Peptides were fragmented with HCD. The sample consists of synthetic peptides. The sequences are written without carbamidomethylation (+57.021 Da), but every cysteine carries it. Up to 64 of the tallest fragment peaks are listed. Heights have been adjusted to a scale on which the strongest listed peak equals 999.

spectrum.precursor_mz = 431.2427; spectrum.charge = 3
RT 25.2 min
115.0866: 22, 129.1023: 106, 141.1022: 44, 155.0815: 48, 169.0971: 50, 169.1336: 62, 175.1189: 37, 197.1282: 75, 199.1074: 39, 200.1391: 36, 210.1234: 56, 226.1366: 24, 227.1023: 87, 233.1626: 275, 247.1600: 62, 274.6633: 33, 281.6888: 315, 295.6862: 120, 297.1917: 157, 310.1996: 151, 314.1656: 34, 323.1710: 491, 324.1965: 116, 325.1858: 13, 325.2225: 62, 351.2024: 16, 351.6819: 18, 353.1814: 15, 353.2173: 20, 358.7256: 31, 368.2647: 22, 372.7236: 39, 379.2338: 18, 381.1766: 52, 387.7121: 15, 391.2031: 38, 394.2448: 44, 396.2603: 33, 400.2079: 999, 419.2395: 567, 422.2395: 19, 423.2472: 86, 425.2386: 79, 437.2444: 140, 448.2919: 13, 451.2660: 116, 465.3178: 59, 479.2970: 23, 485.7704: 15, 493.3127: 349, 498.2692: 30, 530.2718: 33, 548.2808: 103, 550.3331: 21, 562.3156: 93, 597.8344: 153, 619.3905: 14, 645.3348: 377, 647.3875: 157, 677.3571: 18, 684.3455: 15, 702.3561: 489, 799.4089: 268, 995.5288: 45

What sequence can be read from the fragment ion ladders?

The precursor at m/z 431.2427, charge 3+, has a neutral mass of 1290.706 Da.

From the C-terminus, the y series, with water plus one proton (19.018) as its origin:
y1 175.1189: +156.1011 = R
y3 419.2395: +244.1206 = possibly F + P, or L/I + M (order not shown)
y4 548.2808: +129.0413 = E
y5 645.3348: +97.0540 = P
y6 702.3561: +57.0213 = G
y7 799.4089: +97.0528 = P
y9 995.5288: +196.1199 = possibly P + V (order not shown)
Step from the final y ion to the whole peptide (MH+): 296.18 = an unresolved gap

b-ion ladder, read starting at the N-terminus, from a single proton (1.007):
b2 169.0971: +168.0898 = possibly A + P (order not shown)
b3 297.1917: +128.0946 = K
b4 394.2448: +97.0531 = P
b5 493.3127: +99.0679 = V
b7 647.3875: +154.0748 = possibly G + P (order not shown)

Together the steps give [168.0898 Da]KPVPGPE[244.1206 Da]R, with each open stretch written as its mass.

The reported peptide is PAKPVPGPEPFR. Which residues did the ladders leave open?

Gap 168.0898 -> PA (168.090)
Gap 244.1206 -> PF (244.121)
The peptide's calculated mass is 1290.708 Da.

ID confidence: 0.99
Peak labels:
* 141.10 = a2
* 155.08 = int PG
* 169.10 = b2
* 169.13 = int PV-28
* 175.12 = y1
* 197.13 = int PV
* 199.11 = int PE-28
* 200.14 = int AK
* 210.12 = y3^2
* 227.10 = int PE
* 247.16 = b5^2
* 295.69 = b6^2
* 297.19 = b3
* 314.17 = y5-18^2
* 323.17 = y5^2
* 324.20 = b7^2
* 325.22 = int KPV
* 351.20 = int PVPG
* 351.68 = y6^2
* 372.72 = b8^2
* 381.18 = int PGPE
* 391.20 = y7-18^2
* 394.24 = b4
* 396.26 = int AKPV
* 400.21 = y7^2
* 419.24 = y3
* 425.24 = parent-18^3
* 437.24 = b9^2
* 465.32 = a5
* 485.77 = b10^2
* 493.31 = b5
* 498.27 = y9^2
* 530.27 = y4-18
* 548.28 = y4
* 562.32 = y10^2
* 597.83 = y11^2
* 619.39 = a7
* 645.33 = y5
* 647.39 = b7
* 684.35 = y6-18
* 702.36 = y6
* 799.41 = y7
* 995.53 = y9